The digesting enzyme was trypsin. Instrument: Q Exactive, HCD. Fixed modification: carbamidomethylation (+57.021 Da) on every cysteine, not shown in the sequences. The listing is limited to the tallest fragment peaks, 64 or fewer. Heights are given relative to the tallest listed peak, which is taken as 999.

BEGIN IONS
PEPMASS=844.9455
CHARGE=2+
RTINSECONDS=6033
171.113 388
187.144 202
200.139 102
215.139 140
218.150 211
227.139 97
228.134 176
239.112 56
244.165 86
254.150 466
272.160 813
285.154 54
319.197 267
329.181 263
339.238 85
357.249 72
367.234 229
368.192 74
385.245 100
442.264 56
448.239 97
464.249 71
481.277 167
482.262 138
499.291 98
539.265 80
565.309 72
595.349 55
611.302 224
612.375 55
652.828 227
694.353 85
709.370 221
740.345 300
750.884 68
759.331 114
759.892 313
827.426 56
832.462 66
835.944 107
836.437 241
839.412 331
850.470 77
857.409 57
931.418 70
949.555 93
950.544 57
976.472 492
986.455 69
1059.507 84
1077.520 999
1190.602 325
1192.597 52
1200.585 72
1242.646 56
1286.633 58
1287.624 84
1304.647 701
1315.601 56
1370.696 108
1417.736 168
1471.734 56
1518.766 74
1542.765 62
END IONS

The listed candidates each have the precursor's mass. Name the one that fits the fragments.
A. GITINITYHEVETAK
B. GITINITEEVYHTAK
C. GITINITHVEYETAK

GITINITHVEYETAK (C).

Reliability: 99%
Explained peaks: {"1077.520": "y_9+", "272.160": "b_3+", "1304.647": "y_11+", "976.472": "y_8+", "254.150": "b_3-H2O+", "171.113": "b_2+", "839.412": "y_7+", "1190.602": "y_10+", "759.892": "y_13++", "740.345": "y_6+", "319.197": "y_3+", "329.181": "internal TIN", "836.437": "precursor-NH3++", "367.234": "b_4-H2O+", "652.828": "y_11++", "611.302": "y_5+", "709.370": "y_12++", "218.150": "y_2+", "187.144": "internal IT-CO", "228.134": "internal IN", "1417.736": "y_12+", "481.277": "b_5-H2O+", "215.139": "internal IT", "482.262": "b_5-NH3+", "1370.696": "b_12+", "835.944": "precursor-H2O++", "200.139": "y_2-H2O+", "385.245": "b_4+", "499.291": "b_5+", "448.239": "y_4+", "244.165": "a_3+", "1287.624": "y_11-NH3+", "1059.507": "y_9-H2O+", "539.265": "y_9++", "850.470": "b_8+", "1518.766": "y_13+", "357.249": "a_4+", "750.884": "y_13-H2O++", "832.462": "b_8-H2O+", "1542.765": "b_14+", "1286.633": "y_11-H2O+", "1471.734": "b_13+", "239.112": "internal TH", "442.264": "internal ITIN", "595.349": "b_6-NH3+", "612.375": "b_6+"}